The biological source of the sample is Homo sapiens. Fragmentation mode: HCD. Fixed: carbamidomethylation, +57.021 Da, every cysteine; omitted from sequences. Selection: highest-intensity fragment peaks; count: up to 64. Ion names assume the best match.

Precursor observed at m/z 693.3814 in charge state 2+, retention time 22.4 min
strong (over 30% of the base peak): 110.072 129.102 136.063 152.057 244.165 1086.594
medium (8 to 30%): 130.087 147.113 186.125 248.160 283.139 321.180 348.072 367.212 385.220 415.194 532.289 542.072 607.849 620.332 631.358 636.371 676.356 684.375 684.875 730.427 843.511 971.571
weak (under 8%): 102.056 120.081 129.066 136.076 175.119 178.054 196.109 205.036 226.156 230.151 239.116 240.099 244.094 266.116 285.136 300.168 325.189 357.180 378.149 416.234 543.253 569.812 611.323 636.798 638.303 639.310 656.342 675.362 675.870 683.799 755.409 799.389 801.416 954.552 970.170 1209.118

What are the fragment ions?
y1 (147.11); y2 (248.16); y3 (385.22); y4 (532.29); y5 (631.36); y6 (730.43); y7 (843.51); y8 (971.57); y9 (1086.59); y10²⁺ (607.85); b3 (300.17); b4 (415.19); b5 (543.25); b6 (656.34); b7 (755.41); b10²⁺ (569.81); b11²⁺ (620.33); y1-H2O (129.10); y1-NH3 (130.09); y2-H2O (230.15); y3-H2O (367.21); y8-NH3 (954.55); b3-NH3 (283.14); b6-NH3 (639.31); b11-H2O²⁺ (611.32); precursor-H2O²⁺ (684.38); precursor-NH3²⁺ (684.88); internal GK (186.13); internal HT (239.12); internal DQ (244.09); internal FH (285.14); internal DQL (357.18); H immonium (110.07); F immonium (120.08)

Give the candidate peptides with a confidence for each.
1) NGKDQLVVFHTK (confidence 99%)

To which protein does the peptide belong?
Unconventional myosin-Id (MYO1D, O94832), residues 911 to 922.

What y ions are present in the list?
y1, y2, y3, y4, y5, y6, y7, y8, y9 and y10.

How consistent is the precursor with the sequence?
Using the theoretical m/z of 693.3804, one obtains an error of +1.4 ppm.